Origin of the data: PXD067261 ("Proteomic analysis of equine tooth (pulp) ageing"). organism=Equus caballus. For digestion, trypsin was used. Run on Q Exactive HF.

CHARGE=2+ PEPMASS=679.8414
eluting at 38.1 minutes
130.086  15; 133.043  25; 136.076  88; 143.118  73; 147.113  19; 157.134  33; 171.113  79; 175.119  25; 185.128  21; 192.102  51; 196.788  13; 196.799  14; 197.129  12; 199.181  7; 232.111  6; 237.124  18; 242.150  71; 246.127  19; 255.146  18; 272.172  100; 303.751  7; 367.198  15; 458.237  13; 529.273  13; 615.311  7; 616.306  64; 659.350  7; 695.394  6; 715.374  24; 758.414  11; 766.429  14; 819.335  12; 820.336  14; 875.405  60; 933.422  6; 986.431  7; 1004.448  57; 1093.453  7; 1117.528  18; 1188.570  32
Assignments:
ion	m/z
imm(C(cam))	133.04
a2	143.12
internal-AL-CO	157.13
b2	171.11
y1	175.12
internal-AL	185.13
b3	242.15
y2-NH3	255.15
y2	272.17
y4	458.24
y5	529.27
y6	616.31
y7	715.37
y8	875.41
y9-H2O	986.43
y9	1004.45
y10	1117.53
y11	1188.57
Plausible peptides:
1) AVALEC[Carbamidomethyl]VSAGEPR - 99%
Mods: carbamidomethylation on C6
Molecular formula: C56H95N17O20S
Calculated monoisotopic mass: 1357.6660 Da
Precursor mass error: +1.7 ppm
Matched intensity: 67%
Protein: Basement membrane-specific heparan sulfate proteoglycan core protein (HSPG2, F7DMY7)
Residues: 3164-3176
Species: Equus caballus
Neutral mass: 1357.668 Da